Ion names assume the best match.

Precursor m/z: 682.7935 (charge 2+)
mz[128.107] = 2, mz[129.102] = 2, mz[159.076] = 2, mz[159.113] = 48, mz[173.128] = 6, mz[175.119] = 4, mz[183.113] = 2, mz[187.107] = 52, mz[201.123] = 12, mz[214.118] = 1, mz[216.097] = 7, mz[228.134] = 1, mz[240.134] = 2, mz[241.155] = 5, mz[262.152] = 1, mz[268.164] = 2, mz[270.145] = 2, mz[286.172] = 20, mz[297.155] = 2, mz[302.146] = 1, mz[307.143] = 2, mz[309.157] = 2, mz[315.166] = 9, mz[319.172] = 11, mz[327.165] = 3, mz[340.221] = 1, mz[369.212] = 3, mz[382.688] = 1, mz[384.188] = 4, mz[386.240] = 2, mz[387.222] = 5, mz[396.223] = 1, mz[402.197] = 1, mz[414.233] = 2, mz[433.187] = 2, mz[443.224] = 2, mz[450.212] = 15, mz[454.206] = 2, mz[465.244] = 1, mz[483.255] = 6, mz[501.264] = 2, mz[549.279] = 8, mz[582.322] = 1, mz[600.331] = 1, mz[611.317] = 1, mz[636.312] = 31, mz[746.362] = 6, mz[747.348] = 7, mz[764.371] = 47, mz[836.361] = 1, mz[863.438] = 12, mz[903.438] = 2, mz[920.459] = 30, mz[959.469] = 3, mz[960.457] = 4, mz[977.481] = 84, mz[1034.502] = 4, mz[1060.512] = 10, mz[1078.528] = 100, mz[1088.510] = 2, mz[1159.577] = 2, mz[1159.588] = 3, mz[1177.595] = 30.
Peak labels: 129.102 (y1-H2O), 307.143 (y2), 836.361 (y6)
Interpretation: EAAEQWLDDC[+57.0215]K
Confidence: 0.50
Other possibilities: other, probability 0.50
Observed mass: 1363.572 Da

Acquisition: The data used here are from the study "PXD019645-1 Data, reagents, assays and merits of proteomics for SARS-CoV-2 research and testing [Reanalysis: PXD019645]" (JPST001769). The enzyme used for digestion was trypsin. Instrument: Orbitrap Fusion Lumos.